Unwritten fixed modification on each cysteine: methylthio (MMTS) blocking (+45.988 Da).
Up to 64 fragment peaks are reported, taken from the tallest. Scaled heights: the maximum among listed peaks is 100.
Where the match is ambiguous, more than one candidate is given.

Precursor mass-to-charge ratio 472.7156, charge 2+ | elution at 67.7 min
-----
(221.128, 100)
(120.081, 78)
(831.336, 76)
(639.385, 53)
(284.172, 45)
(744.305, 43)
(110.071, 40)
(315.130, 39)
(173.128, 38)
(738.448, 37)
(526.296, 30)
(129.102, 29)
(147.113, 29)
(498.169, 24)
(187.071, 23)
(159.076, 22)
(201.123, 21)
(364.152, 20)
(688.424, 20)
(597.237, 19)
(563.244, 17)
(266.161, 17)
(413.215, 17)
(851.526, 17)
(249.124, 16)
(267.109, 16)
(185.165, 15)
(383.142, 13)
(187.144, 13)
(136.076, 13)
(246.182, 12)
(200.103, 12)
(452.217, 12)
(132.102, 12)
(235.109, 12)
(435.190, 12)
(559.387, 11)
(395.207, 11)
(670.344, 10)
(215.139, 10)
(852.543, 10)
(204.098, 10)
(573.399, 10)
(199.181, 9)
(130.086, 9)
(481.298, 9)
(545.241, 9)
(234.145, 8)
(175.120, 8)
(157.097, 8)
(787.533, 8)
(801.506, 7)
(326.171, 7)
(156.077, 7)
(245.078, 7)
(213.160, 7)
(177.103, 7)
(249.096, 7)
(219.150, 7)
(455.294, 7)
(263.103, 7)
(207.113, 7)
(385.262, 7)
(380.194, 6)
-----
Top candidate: ISFVDCSK
P(correct): 99%
PTMs: only the fixed ones
Elemental formula: C40H65N9O13S2
Theoretical neutral mass: 943.4143 Da
Precursor neutral mass: 943.417 Da
Stretches of unproven order: none
Marked peaks:
-----
(221.128, 100) "unknown"
(120.081, 78) "immonium F"
(831.336, 76) "y7"
(639.385, 53) "unknown"
(284.172, 45) "unknown"
(744.305, 43) "y6"
(110.071, 40) "unknown"
(315.130, 39) "unknown"
(173.128, 38) "a2"
(738.448, 37) "unknown"
(526.296, 30) "unknown"
(129.102, 29) "y1-H2O"
(147.113, 29) "y1"
(498.169, 24) "y4"
(187.071, 23) "unknown"
(159.076, 22) "unknown"
(201.123, 21) "b2"
(364.152, 20) "unknown"
(688.424, 20) "unknown"
(597.237, 19) "y5"
(563.244, 17) "unknown"
(266.161, 17) "unknown"
(413.215, 17) "unknown"
(851.526, 17) "unknown"
(249.124, 16) "unknown"
(267.109, 16) "unknown"
(185.165, 15) "unknown"
(383.142, 13) "y3"
(187.144, 13) "unknown"
(136.076, 13) "unknown"
(246.182, 12) "unknown"
(200.103, 12) "unknown"
(452.217, 12) "unknown"
(132.102, 12) "unknown"
(235.109, 12) "unknown"
(435.190, 12) "unknown"
(559.387, 11) "unknown"
(395.207, 11) "unknown"
(670.344, 10) "unknown"
(215.139, 10) "unknown"
(852.543, 10) "unknown"
(204.098, 10) "unknown"
(573.399, 10) "unknown"
(199.181, 9) "unknown"
(130.086, 9) "y1-NH3"
(481.298, 9) "unknown"
(545.241, 9) "unknown"
(234.145, 8) "y2"
(175.120, 8) "unknown"
(157.097, 8) "unknown"
(787.533, 8) "unknown"
(801.506, 7) "unknown"
(326.171, 7) "unknown"
(156.077, 7) "unknown"
(245.078, 7) "unknown"
(213.160, 7) "unknown"
(177.103, 7) "unknown"
(249.096, 7) "unknown"
(219.150, 7) "unknown"
(455.294, 7) "unknown"
(263.103, 7) "unknown"
(207.113, 7) "unknown"
(385.262, 7) "unknown"
(380.194, 6) "unknown"
-----
Likely also present: TFDAQIVIIEHK/3 at m/z 471.93, with b2 at 249.12; y2 at 284.17; b3 at 364.15; y3 at 413.22; b4 at 435.19; y4 at 526.30; b5 at 563.24; y5 at 639.39; y6 at 738.45

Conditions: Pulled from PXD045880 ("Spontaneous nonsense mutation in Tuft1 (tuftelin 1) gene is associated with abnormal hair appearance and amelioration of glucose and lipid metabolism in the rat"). The sample was prepared from Rattus norvegicus. Recorded for this sample: strain: BXH6 recombinant inbred; material: liver; genotype: wild type. Protease for the digest: trypsin. Precursors were fragmented using HCD; instrument: Orbitrap Exploris 480.